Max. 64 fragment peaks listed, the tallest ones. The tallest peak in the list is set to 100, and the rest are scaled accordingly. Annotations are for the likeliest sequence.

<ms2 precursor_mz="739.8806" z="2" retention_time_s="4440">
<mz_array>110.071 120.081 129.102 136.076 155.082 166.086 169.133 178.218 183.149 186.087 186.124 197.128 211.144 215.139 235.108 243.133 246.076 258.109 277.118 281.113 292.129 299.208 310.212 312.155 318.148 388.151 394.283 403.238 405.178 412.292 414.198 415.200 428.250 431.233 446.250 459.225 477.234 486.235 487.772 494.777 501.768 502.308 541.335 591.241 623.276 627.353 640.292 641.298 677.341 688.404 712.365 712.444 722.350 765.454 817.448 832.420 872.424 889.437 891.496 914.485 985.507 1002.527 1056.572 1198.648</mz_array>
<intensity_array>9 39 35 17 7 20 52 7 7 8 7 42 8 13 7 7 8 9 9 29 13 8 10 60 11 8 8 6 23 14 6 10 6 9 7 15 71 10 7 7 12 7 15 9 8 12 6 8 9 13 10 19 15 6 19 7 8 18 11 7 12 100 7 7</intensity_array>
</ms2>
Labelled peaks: 166.086 = y1 +F | 281.113 = y2 +D | 477.234 = y4 +PV | 299.208 = b3 +LGK | 412.292 = b4 +I | 541.335 = b5 +E | 688.404 = b6 +F | 817.448 = b7 +E | 1002.527 = b9 +GQ | 501.768 = b9^2+ | 1198.648 = b11 +PV | 459.225 = y4-H2O | 394.283 = b4-H2O | 985.507 = b9-NH3 | 312.155 = internal-PVD | 428.250 = internal-GKIE | 120.081 = imm. F
Candidate peptides: {"LGKIEFEGQPVDF": "very high"}
Chemical formula: C69H103N15O21; Monoisotopic mass: 1477.7453 Da; Precursor error: +0.9 ppm; Cleavages seen: 8 of 12; Protein: Carbamoyl-phosphate synthase [ammonia], mitochondrial (CPS1, P31327); Taxon: Homo sapiens

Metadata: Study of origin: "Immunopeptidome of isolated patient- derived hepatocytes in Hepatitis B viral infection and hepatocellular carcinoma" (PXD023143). Organism(s): Homo sapiens. Recorded for this sample: extract: HLA-I bound peptides (immunoprecipitation). No enzymatic digestion preceded the measurement of these peptides. For these measurements the instrument was Orbitrap Fusion Lumos and fragmentation was done by HCD.